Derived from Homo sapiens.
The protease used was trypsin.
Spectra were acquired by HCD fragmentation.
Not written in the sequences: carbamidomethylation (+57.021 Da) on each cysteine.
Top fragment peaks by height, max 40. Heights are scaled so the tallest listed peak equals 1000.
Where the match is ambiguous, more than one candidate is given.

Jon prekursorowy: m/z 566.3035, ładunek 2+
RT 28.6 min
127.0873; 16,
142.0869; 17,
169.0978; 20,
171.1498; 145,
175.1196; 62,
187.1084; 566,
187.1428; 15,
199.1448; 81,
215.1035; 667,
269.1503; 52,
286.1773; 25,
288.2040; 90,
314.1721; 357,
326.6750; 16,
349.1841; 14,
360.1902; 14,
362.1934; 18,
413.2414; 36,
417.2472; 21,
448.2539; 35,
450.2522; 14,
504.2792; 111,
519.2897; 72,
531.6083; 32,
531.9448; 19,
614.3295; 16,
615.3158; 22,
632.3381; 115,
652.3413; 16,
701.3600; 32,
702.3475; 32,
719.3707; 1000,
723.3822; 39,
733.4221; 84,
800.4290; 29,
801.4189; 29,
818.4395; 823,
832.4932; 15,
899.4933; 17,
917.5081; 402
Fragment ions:
175.12 → y1
288.20 → y2
417.25 → y3
504.28 → y4
632.34 → y5
719.37 → y6
360.19 → y6²⁺
818.44 → y7
917.51 → y8
215.10 → b2
314.17 → b3
413.24 → b4
614.33 → y5-H2O
615.32 → y5-NH3
701.36 → y6-H2O
702.35 → y6-NH3
800.43 → y7-H2O
801.42 → y7-NH3
899.49 → y8-H2O
450.25 → y8-H2O²⁺
187.11 → a2
286.18 → a3
171.15 → VV-CO internal
199.14 → VV internal
Sequences that fit:
#1 DVVVSQSQ(deam)LR, 0.99
Modifications: deamidation on Q8 | Theoretical neutral mass: 1130.5932 Da | Mass error: -0.6 ppm | Intensity explained: 91% | Bonds covered: 8 of 9 | Protein's organism: Homo sapiens | Residues whose order the peaks leave open: D1-V2